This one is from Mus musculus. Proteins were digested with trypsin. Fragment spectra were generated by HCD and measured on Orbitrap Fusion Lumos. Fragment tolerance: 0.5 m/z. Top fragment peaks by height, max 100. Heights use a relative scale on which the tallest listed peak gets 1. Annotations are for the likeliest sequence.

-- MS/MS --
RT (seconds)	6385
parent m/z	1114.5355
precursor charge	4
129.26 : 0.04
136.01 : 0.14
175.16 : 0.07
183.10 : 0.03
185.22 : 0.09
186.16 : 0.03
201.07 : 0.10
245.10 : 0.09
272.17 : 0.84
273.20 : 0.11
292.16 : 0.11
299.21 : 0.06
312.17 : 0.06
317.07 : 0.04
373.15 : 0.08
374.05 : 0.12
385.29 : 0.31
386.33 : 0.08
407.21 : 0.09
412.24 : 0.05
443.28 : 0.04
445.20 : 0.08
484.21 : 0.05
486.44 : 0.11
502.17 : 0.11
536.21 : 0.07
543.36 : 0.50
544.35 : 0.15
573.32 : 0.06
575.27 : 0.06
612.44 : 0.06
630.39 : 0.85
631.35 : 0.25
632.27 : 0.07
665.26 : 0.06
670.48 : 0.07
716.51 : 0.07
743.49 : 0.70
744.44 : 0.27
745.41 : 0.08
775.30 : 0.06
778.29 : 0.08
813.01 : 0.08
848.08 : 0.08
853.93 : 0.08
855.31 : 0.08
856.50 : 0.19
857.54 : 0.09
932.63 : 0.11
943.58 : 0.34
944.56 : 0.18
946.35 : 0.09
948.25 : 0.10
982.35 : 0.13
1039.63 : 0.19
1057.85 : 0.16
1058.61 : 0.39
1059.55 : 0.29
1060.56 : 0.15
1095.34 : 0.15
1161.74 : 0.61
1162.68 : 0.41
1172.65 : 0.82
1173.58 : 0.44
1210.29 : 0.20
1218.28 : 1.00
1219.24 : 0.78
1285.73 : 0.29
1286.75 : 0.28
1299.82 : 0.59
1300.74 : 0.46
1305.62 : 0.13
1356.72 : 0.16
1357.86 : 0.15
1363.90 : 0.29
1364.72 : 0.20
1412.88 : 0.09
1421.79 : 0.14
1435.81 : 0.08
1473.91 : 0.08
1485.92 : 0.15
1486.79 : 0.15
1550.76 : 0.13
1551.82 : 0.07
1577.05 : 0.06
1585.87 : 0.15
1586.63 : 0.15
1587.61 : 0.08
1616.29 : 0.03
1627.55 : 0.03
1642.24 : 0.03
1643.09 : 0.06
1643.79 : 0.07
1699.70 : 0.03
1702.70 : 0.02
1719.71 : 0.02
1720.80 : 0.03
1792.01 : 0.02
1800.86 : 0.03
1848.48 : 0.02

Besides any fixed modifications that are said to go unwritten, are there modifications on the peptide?
No, there is none to report.

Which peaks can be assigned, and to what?
y1 +R at 175.16, y2 +P at 272.17, y3 +L at 385.29, y4 +T at 486.44, y5 +G at 543.36, y6 +S at 630.39, y7 +I at 743.49, y8 +I at 856.50, y9 +S at 943.58, y10 +D at 1058.61, y11 +N at 1172.65, y12 +L at 1285.73, y13 +A at 1356.72, b5 at 575.27, b8 +KEN at 946.35, b15 at 1719.71, b18++ +KDD at 1039.63, b20++ +ML at 1161.74, b21++ +L at 1218.28, b22++ +Y at 1299.82, b23++ +Q at 1363.90, b27++ at 1585.87, b27+++ at 1057.85, b28++ +L at 1642.24, b28+++ at 1095.34, y6-H2O at 612.44, b15-NH3 at 1702.70, b25++ or y14 at 1485.92, Imm-Y at 136.01, y3 isotope at 386.33, y5 isotope at 544.35, y6 isotope at 631.35, y7 isotope at 744.44, y8 isotope at 857.54, y9 isotope at 944.56, y11 isotope at 1173.58, y12 isotope at 1286.75, y13 isotope at 1357.86, b15 isotope at 1720.80

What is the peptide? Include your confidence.
DSEENKENLMLSSELKDDMLLYQDEEALNDSIISGTLPR
Conf.: high
Also possible: n/a

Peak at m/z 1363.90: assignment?
The ion at m/z 1363.90 is b23++, corresponding to the first 23 residues (DSEENKENLMLSSELKDDMLLYQ), charge 2+.

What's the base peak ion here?
The m/z 1218.28 peak is b21++, meaning the first 21 residues (DSEENKENLMLSSELKDDMLL), charge 2+.

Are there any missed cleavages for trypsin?
Missed sites: 2, after K6 and K16.

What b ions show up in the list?
b5, b8, b15, b18, b20, b21, b22, b23, b27 and b28.